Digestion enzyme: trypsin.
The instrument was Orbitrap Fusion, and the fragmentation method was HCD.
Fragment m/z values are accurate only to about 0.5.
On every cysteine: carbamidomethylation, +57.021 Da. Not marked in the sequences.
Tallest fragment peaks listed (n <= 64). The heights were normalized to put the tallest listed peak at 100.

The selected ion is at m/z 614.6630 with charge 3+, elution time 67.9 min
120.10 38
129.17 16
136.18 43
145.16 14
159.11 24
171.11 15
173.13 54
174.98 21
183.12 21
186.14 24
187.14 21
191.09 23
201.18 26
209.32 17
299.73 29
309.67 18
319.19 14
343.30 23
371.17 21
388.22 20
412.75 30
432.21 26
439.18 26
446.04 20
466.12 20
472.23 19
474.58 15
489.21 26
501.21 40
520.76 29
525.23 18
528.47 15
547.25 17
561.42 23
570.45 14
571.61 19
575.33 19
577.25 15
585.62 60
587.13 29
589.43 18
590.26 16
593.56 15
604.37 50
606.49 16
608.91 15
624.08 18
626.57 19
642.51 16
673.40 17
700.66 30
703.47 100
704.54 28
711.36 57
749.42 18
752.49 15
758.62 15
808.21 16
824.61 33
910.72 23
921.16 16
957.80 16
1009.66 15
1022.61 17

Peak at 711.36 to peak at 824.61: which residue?
Between the peaks lies a gap of 113.25, matching leucine or isoleucine (L/I), for which the residue mass is 113.08.

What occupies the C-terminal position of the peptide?
Residue: arginine (R).

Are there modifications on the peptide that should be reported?
No, none.

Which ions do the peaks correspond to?
mz,ion
174.98,y1
145.16,y2 2+
388.22,y3
489.21,y4
604.37,y5
703.47,y6
501.21,b5
299.73,b6 2+
711.36,b7
824.61,b8
412.75,b8 2+
520.76,b10 2+
570.45,b11 2+
472.23,y4-NH3
186.14,a2
608.91,precursor-H2O 3+
704.54,y6 isotope

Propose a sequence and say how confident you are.
GRTGEPLLDTVVDTVNR
Estimated confidence: 99%

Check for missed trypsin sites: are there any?
Number missed: 1, directly after R2.

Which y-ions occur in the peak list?
y1, y2, y3, y4, y5 and y6.

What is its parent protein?
Putative hydrolase, metallo-beta-lactamase superfamily (KEC54_06100, A0A1P8QJK5), residues 496 to 512.